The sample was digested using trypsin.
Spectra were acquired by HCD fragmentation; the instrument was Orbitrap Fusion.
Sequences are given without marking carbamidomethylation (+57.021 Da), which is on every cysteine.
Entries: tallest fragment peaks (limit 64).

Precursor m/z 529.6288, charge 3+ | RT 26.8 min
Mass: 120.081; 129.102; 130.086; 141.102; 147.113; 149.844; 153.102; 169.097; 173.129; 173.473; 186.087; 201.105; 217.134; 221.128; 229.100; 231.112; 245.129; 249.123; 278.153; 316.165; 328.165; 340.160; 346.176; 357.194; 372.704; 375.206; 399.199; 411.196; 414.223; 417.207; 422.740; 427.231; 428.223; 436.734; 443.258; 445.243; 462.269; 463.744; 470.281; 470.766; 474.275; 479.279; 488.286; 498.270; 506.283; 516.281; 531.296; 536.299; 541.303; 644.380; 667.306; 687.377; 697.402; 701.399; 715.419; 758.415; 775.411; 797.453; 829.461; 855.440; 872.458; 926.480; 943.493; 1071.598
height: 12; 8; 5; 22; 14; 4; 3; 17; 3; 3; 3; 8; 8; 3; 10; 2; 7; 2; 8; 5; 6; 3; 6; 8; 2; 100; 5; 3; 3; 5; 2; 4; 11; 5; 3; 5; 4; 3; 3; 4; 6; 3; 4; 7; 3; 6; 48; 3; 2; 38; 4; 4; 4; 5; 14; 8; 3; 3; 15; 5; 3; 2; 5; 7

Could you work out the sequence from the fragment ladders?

In neutral form, the 3+ precursor at m/z 529.6288 has a mass of 1585.865 Da.

From the C-terminus, the y series, with water plus one proton (19.018) as its origin:
y1 147.113: +128.095 = K
y2 278.153: +131.040 = M
y3 375.206: +97.053 = P
y4 474.275: +99.069 = V
y5 531.296: +57.021 = G
y6 644.380: +113.084 = L/I
y7 715.419: +71.039 = A
y8 829.461: +114.042 = N
y(n) 1071.598: +242.137 = a gap that could be E + L/I, or K + N
Last y ion to MH+: 515.27 = an unassigned stretch

b-ion ladder, read starting at the N-terminus, from a single proton (1.007):
b2 169.097: +168.090 = a gap that could be A + P
b3 316.165: +147.068 = F
b5 516.281: +200.116 = a gap that could be L/I + S, or T + V
b(n) 758.415: +242.134 = a gap that could be E + L/I, or K + N
b(n) 872.458: +114.043 = N
b(n) 943.493: +71.035 = A

Result: [gap 168.090]F[gap 200.116][gap 242.134]NALGVPMK, incomplete where a mass is shown. L stands for leucine or isoleucine, which have the same mass.

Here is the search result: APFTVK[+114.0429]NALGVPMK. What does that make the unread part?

168.090 = AP (calculated 168.090)
200.116 = TV (calculated 200.116)
242.134 = K[+114.0429] (calculated 242.138)
Calculated mass 1585.865 Da; observed 1585.865 Da.

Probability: 0.99
Assignments: {"120.081": "F immonium", "129.102": "y1-18", "130.086": "y1-17", "141.102": "a2", "147.113": "y1", "169.097": "b2", "186.087": "internal NA", "201.105": "internal PM-28", "217.134": "internal PF-28", "221.128": "internal FT-28", "229.100": "internal PM", "231.112": "internal FT-18", "245.129": "internal PF", "249.123": "internal FT", "278.153": "y2", "316.165": "b3", "328.165": "internal PFT-18", "346.176": "internal PFT", "357.194": "y3-18", "375.206": "y3", "399.199": "b4-18", "428.223": "b7-17^2+", "436.734": "b7^2+", "443.258": "internal TVK[+114.0429]", "445.243": "internal PFTV", "463.744": "b8-17^2+", "474.275": "y4", "488.286": "a5", "498.270": "b5-18", "516.281": "b5", "531.296": "y5", "536.299": "y9^2+", "644.380": "y6", "715.419": "y7", "758.415": "b6", "829.461": "y8", "855.440": "b7-17", "872.458": "b7", "926.480": "b8-17", "943.493": "b8", "1071.598": "y9"}